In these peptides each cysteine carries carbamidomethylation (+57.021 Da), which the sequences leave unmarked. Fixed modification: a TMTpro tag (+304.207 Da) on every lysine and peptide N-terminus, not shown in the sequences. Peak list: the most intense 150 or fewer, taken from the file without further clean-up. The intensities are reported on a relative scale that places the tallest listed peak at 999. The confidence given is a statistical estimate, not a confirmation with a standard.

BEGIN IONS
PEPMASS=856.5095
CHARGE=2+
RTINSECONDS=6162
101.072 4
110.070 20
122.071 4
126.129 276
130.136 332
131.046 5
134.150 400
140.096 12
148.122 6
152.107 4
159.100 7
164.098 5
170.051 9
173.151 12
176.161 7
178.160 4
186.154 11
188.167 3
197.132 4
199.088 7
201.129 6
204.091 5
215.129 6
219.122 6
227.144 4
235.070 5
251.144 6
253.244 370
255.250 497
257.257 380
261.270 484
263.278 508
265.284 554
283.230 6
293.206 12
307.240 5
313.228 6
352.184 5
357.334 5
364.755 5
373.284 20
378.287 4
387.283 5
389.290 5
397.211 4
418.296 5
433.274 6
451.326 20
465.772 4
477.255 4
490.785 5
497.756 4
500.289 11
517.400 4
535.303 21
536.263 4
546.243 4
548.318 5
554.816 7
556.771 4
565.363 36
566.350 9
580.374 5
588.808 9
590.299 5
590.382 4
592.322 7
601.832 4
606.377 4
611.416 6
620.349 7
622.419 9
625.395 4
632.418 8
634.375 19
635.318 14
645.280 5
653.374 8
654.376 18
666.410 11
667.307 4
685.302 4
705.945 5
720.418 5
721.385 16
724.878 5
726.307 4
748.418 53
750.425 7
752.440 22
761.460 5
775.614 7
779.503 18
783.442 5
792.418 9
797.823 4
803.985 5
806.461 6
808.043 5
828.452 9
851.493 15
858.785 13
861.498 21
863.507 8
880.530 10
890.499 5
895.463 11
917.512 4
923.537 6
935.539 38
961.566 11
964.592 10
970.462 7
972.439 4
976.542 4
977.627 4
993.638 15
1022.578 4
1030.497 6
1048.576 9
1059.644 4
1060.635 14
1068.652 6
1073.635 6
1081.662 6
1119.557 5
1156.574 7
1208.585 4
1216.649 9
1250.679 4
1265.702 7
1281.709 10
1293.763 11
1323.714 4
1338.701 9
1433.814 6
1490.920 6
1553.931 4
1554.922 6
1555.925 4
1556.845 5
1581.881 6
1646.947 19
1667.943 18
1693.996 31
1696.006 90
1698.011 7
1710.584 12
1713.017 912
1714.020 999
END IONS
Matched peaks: 126.13 (tag reporter) | 130.14 (tag reporter) | 134.15 (tag reporter) | 451.33 (y1) | 566.35 (y2) | 653.37 (y3) | 720.42 (a4) | 748.42 (b4) | 752.44 (y4) | 861.50 (b5) | 964.59 (y6) | 1059.64 (b7) | 1293.76 (y9)
Best hit: NSELLVVSDK
How sure: 0.90
Elemental formula: C63[13C]14H132N14[15N]4O24 | Calculated monoisotopic mass: 1711.0013 Da | Intensity explained: 17% | Bond coverage: 7 of 9 | Protein: NOP14 nucleolar protein (Nop14, A0A8C2LPU1) | Location: 650-659 | Taxon: Cricetulus griseus | Order not fixed by the main ion series: S2-L4

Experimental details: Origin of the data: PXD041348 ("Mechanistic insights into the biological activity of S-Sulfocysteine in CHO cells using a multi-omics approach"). This sample is of Cricetulus griseus origin. Proteins were subjected to digestion with trypsin. The mass spectrometer was timsTOF Pro.